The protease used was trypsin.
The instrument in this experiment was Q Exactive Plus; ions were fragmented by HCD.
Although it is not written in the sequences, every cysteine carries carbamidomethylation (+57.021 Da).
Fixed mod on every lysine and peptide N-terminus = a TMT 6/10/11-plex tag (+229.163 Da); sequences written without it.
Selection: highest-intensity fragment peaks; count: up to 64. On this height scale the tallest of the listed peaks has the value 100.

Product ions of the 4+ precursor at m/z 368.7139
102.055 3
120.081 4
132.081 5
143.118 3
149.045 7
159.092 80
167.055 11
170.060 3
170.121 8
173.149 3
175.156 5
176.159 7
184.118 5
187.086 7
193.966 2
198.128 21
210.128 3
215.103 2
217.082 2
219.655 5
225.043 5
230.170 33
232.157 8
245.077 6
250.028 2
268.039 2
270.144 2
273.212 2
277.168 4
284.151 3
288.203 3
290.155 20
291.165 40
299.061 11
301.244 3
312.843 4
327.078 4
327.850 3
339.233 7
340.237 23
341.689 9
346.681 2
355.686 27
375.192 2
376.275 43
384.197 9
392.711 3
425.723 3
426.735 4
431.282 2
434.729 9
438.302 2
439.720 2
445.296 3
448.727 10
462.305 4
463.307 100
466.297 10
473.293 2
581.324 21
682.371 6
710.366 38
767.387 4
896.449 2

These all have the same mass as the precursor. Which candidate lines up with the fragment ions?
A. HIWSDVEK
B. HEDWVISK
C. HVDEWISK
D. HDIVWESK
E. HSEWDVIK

Answer: C

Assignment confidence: 99%
Annotation:
376.275 y1
463.307 y2
232.157 y2^2
184.118 b1^2
466.297 b2
581.324 b3
291.165 b3^2
710.366 b4
355.686 b4^2
896.449 b5
448.727 b5^2
445.296 y2-H2O
346.681 b4-H2O^2
439.720 b5-H2O^2
339.233 a1
438.302 a2
682.371 a4
215.103 VD internal
217.082 DE-CO internal
245.077 DE internal
102.055 imm E
159.092 imm W
230.170 intact tag